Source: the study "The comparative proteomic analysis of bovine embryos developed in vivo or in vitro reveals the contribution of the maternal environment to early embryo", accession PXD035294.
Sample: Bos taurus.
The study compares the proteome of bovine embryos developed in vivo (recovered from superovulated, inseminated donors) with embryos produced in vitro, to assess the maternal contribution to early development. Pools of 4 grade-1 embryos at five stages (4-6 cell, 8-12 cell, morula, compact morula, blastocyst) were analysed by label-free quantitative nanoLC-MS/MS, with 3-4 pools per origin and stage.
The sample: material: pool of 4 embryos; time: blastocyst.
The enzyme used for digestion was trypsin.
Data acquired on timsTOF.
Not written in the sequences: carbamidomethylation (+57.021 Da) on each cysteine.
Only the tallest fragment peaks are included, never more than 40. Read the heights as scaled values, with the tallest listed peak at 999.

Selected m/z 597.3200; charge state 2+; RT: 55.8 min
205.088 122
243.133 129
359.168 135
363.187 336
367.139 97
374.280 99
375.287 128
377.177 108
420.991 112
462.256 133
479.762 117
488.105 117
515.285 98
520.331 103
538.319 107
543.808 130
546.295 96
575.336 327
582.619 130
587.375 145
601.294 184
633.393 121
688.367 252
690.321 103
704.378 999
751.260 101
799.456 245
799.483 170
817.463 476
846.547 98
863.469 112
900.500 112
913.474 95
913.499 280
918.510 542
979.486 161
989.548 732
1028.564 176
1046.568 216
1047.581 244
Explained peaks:
ion	m/z
y(6)	704.378
y(9)	989.548
y(8)	918.510
y(7)	817.463
y(3)	363.187
y(5)	575.336
y(7)-H2O	799.456
y(10)	1046.568
b(6)-H2O	601.294
y(10)-H2O	1028.564
b(4)-H2O	359.168
y(4)	462.256
int(LE)	243.133
y(8)-H2O	900.500
b(4)	377.177
Possible sequences: {"FGATLEIVTDK": 0.99}
Chemical formula: C54H88N12O18
Calculated monoisotopic mass: 1192.6340 Da
Precursor mass error: -7.1 ppm
Matched intensity: 59%
Organism: Bos taurus
Neutral mass: 1192.625 Da
Order not shown by the fragments: T9-K11